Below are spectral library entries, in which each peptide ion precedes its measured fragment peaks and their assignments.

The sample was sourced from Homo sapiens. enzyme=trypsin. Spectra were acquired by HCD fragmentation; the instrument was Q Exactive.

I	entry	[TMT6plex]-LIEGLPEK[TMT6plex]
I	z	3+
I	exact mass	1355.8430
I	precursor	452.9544
ProductMz  abundance  ion
================================
120.08     173
173.15     208
175.12     269
175.16     163
176.16     298
186.15     100
188.16     300
199.11     1532       internal-PE-CO
227.10     528        internal-PE
229.17     217
230.17     5742       whole tag
248.18     524
292.68     176        y3-H2O++
301.69     3267       y3++
315.26     2437       a1+
338.18     217
342.25     223
343.25     6089       b1+
359.25     169        y1-NH3+
375.27     254
376.28     7339       y1+
428.34     1014       a2+
445.24     167
456.34     3923       b2+
471.31     213
477.32     204
487.31     1310       y2-H2O+
504.32     373
505.32     8062       y2+
515.30     175
530.35     179
557.39     815        a3+
571.37     714
585.38     5205       b3+
598.41     213
601.37     288
602.37     5610       y3+
614.41     457        a4+
624.39     172        b4-H2O+
641.40     422
642.40     10000      b4+
698.44     141
727.49     1658       a5+
755.49     545        b5+
END
Confidence: firm

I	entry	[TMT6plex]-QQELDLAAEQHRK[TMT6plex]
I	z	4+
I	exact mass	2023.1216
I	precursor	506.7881
ProductMz  abundance  ion
================================
136.08     559
167.06     899
175.12     1254
176.16     552
188.16     461
201.12     1428       internal-LD-CO
229.12     1355       internal-LD
230.17     6504       whole tag
241.08     649
245.18     784
247.20     717
248.18     4622
281.18     916
293.18     10000
300.16     462        internal-DLA
313.21     777
330.23     1052       a1+
358.23     4004       b1+
375.26     2729
376.28     2494       y1+
382.22     553
390.20     455
399.25     1052       y4++
402.98     487
419.00     915
420.00     1669
420.99     3535
426.29     719
458.29     908        a2+
463.77     969        y5++
485.30     592
486.29     5405       b2+
490.78     955        y6-NH3++
499.29     4348       y6++
515.35     641        y2-NH3+
526.30     699        y7-NH3++
534.81     7959       y7++
565.35     501
587.34     1987       a3+
589.35     1145
591.35     4053       y8++
598.31     958        b3-NH3+
612.87     2224
613.37     2308
615.33     7451       b3+
636.39     576
648.87     4556       y9++
652.41     624        y3-NH3+
660.40     709
680.35     597
697.40     612
698.40     655
705.40     573        y10++
728.41     618        b4+
747.42     657
826.42     481        b5-NH3+
843.44     4688       b5+
911.48     461
913.49     484
980.56     491
1024.57    455
1025.57    484
1052.60    555
1140.59    722
END
Confidence: firm

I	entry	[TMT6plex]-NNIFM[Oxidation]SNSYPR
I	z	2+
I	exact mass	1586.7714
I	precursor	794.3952
ProductMz  abundance  ion
================================
120.08     173        Imm-F
136.08     872        Imm-Y
138.05     225
140.08     270
158.09     165        y1-NH3+
175.12     519        y1+
188.16     189
212.14     215
230.17     2480       whole tag
248.18     206
255.14     2676       y2-NH3+
270.16     201
272.17     1249       y2+
316.22     773        a1+
344.21     1503       b1+
354.14     168
387.26     231
399.20     163
401.23     196
413.23     184
418.21     168        y3-NH3+
430.26     737        a2+
435.24     517        y3+
458.26     2942       b2+
522.27     263        y4+
543.35     1984       a3+
571.34     2708       b3+
636.31     676        y5+
663.31     175
690.41     2551       a4+
691.32     190
696.51     170
718.41     1549       b4+
723.34     887        y6+
727.38     176
731.31     641
734.36     510
747.39     242
748.37     174
749.32     269
753.38     167
753.88     1254
761.89     504
762.39     10000      precursor-CH4SO++
787.39     240
801.44     618        b5-CH4SO+
806.38     546        y7-CH4SO+
888.48     277        b6-CH4SO+
953.45     1637       y8-CH4SO+
1002.52    564        b7-CH4SO+
1049.85    172
1066.53    247        y9-CH4SO+
1067.54    491
1076.52    228
1089.55    919        b8-CH4SO+
1180.56    1116
1225.64    167
1294.62    643
1348.64    258
1349.63    473
1352.64    174
1365.66    2438
1369.66    1973
1586.74    184
END
Confidence: firm

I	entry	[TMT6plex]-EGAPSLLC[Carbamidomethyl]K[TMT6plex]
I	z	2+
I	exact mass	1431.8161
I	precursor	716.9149
ProductMz  abundance  ion
================================
136.08     692
173.15     281
175.12     641
175.16     276
176.16     717
186.15     722
188.16     901
229.17     219
230.17     10000      whole tag
230.18     256
248.18     2758
273.21     648
280.17     219        internal-PSL-H2O
298.18     276        internal-PSL
301.21     735
331.22     1672       a1+
344.21     233
359.21     2622       b1+
376.28     2918       y1+
416.23     2945       b2+
442.32     362
459.28     3485       a3+
473.33     1744
487.27     4856       b3+
488.25     696
509.67     191
515.30     663
536.31     2857       y2+
555.41     627
584.32     243        b4+
601.34     331
604.34     216
620.37     256
643.36     277        a5+
649.39     2143       y3+
669.45     865
671.36     1021       b5+
708.41     263
732.40     271
756.44     967        a6+
762.47     670        y4+
767.14     206
784.44     1205       b6+
789.43     295
792.44     359
818.49     237
844.48     290
845.48     355
849.50     306        y5+
897.52     999        b7+
946.56     3892       y6+
981.19     198
1017.60    348        y7+
1057.55    647        b8+
1073.58    204
1074.62    1429       y8+
1075.57    294
1203.66    679
1258.68    556
1274.70    1147
1275.70    2990
1278.71    3075
1326.07    204
1472.77    205
END
Confidence: firm